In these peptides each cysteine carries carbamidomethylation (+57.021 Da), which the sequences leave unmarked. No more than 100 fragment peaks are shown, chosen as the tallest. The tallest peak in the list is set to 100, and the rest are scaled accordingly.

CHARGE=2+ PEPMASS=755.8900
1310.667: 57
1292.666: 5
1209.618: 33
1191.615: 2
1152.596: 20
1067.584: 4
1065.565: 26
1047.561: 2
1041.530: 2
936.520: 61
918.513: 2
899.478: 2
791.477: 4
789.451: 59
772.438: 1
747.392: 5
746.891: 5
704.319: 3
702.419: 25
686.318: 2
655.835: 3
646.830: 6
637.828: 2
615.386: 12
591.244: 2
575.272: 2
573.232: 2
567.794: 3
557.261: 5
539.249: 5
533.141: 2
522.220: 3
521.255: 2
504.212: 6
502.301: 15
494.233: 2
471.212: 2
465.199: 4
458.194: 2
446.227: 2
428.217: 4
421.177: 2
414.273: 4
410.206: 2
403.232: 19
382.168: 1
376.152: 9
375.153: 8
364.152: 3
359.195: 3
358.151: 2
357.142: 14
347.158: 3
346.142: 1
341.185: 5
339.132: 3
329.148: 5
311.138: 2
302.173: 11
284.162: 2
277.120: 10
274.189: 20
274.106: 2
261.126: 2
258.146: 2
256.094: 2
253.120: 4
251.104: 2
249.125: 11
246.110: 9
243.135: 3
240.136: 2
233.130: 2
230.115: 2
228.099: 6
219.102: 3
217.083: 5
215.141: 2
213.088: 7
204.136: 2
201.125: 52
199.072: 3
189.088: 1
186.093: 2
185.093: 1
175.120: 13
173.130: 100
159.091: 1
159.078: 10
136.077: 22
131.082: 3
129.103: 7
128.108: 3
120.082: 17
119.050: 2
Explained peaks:
- 120.082: Imm-F
- 131.082: int(TG-28)
- 159.078: int(TG)
- 173.130: a2
- 175.120: y1
- 189.088: int(SE-28)
- 199.072: int(SE-18)
- 201.125: b2
- 217.083: int(SE)
- 228.099: int(TGS-18)
- 240.136: int(VTG-18)
- 246.110: int(TGS)
- 249.125: int(EF-28)
- 256.094: int(GSE-18)
- 258.146: int(VTG)
- 274.106: int(GSE)
- 274.189: y2
- 277.120: int(EF)
- 284.162: b3-18
- 302.173: b3
- 341.185: b4-18
- 346.142: int(SEF-18)
- 359.195: b4
- 364.152: int(SEF)
- 375.153: int(TGSE)
- 403.232: y3
- 421.177: int(GSEF)
- 428.217: b5-18
- 446.227: b5
- 502.301: y4
- 557.261: b6-18
- 567.794: y10-18^2
- 575.272: b6
- 615.386: y5
- 646.830: y12-18^2
- 655.835: y12^2
- 702.419: y6
- 746.891: prec-18^2
- 747.392: prec-18^2+i
- 789.451: y7
- 918.513: y8-18
- 936.520: y8
- 1047.561: y9-18
- 1065.565: y9
- 1152.596: y10
- 1191.615: y11-18
- 1209.618: y11
- 1292.666: y12-18
- 1310.667: y12
First choice: TVTGSEFSSLVEVR 0.90
Mods: none; Theoretical neutral mass: 1509.7675 Da; Precursor error: -1.3 ppm; Bond coverage: 12 of 13

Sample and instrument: The sample was prepared from Homo sapiens. Fragmentation method: HCD.